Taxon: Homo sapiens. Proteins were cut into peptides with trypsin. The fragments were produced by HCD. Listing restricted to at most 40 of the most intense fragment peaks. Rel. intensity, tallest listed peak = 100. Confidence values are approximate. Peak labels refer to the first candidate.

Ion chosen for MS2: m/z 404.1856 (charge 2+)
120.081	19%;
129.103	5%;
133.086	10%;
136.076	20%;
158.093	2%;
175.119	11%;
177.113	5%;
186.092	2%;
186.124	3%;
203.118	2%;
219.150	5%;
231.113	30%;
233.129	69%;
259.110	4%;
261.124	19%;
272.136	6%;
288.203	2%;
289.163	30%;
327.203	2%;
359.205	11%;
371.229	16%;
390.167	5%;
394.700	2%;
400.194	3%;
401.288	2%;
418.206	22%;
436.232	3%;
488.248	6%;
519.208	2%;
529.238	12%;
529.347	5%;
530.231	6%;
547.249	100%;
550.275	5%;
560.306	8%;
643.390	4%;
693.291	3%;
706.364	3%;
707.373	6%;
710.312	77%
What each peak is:
mz,ion
175.119,y1 +R
289.163,y2 +N
418.206,y3 +E
547.249,y4 +E
710.312,y5 +Y
261.124,b2 +PY
390.167,b3 +E
519.208,b4 +E
158.093,y1-NH3
272.136,y2-NH3
400.194,y3-H2O
529.238,y4-H2O
693.291,y5-NH3
233.129,a2
136.076,immonium Y
Candidate: PYEENR
How sure: 99%
Formula: C34H50N10O13 | Calculated monoisotopic mass: 806.3559 Da | Error: +0.9 ppm | Precursor neutral mass: 806.357 Da | Residues whose order the peaks leave open: none